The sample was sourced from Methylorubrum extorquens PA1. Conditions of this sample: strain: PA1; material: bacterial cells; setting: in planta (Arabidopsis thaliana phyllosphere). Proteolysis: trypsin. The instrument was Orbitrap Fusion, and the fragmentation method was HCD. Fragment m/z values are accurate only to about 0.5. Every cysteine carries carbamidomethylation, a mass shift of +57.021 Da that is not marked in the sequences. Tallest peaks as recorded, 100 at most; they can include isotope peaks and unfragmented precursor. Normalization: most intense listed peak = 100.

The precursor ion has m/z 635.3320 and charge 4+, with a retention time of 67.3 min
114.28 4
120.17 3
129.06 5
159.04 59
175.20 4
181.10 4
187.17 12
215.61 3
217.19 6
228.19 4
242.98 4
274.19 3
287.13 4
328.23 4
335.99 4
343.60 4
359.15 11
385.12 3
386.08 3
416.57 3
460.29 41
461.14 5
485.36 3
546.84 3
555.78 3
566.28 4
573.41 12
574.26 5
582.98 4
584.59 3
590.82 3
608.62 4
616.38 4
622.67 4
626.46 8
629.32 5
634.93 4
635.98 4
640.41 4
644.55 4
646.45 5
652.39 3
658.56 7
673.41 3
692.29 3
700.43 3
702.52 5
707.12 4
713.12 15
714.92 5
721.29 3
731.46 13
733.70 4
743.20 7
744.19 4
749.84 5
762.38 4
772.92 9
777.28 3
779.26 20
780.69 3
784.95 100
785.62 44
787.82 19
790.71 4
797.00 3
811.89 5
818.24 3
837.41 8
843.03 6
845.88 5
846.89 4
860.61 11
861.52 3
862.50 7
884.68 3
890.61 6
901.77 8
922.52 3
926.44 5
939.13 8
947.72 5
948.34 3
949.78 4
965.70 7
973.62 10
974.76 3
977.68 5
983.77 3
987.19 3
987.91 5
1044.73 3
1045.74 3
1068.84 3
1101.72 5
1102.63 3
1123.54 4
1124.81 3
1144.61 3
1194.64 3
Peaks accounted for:
175.20,y1 +R
359.15,y3 +AL
460.29,y4 +T
573.41,y5 +I
731.46,y7 +SA
860.61,y8 +E
973.62,y9 +I
1044.73,y10 +A
1101.72,y11 +G
787.82,y16++
713.12,y21+++
784.95,y23+++ +SE
187.17,b2 +SV
274.19,b3 +S
566.28,b5 +EY
1123.54,b11
1194.64,b12 +A
626.46,y6-H2O
939.13,b19-H2O++
159.04,a2
461.14,y4 isotope
574.26,y5 isotope
861.52,y8 isotope
974.76,y9 isotope
1102.63,y11 isotope
Proposed peptide: SVSEYGDKVSAADKGAIESAITALR
Chance of being right: 99%
Formula: C108H180N30O40; Precursor error: +0.6 ppm; Share of listed intensity explained: 50%; Bonds covered: 16 of 24; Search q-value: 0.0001; From protein: Chaperone protein DnaK (dnaK, A9W6R7); Position in protein: 544-568; Species: Methylorubrum extorquens; Measured neutral mass: 2537.299 Da